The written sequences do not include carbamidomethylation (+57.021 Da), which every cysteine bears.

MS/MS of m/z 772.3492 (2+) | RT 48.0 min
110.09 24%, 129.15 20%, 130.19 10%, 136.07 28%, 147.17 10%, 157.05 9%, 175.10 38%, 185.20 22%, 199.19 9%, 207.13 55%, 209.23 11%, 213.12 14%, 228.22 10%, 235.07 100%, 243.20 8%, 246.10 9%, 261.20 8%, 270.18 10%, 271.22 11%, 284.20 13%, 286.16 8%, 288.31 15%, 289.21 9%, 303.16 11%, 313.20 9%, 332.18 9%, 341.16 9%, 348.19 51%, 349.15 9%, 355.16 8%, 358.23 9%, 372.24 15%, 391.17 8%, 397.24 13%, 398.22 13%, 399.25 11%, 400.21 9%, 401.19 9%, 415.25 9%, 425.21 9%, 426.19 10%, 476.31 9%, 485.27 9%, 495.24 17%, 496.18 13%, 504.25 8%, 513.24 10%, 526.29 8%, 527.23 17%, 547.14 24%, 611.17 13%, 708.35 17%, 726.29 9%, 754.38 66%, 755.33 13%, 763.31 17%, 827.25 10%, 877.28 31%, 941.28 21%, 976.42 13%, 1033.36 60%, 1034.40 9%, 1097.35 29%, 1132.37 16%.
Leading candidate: AYLVGVNTDM(ox)CER
Estimated confidence: confident
Elemental formula: C63H102N18O23S2
Monoisotopic mass: 1542.6807 Da
Mass error: +2.1 ppm
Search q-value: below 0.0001
Ion assignments:
imm Y: 136.07
y1-H2O: 157.05
y1: 175.10
a2: 207.13
b2: 235.07
y2-H2O: 286.16
b3: 348.19
a5: 476.31
b5: 504.25
y4: 611.17
y5: 726.29
p-H2O 2+: 763.31
y6: 827.25
y7: 941.28
y9: 1097.35

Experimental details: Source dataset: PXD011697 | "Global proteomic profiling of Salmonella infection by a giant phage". In terms of species, the sample is from Salmonella phage SPN3US. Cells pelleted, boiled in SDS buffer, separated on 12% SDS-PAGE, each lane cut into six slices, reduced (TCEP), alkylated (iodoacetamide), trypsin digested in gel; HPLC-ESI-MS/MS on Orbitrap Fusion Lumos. Sample conditions: material: cells; medium: M9CA medium with glucose. For digestion, trypsin was used. The instrument used was Orbitrap Fusion Lumos. Fragment tolerance: 0.5 m/z.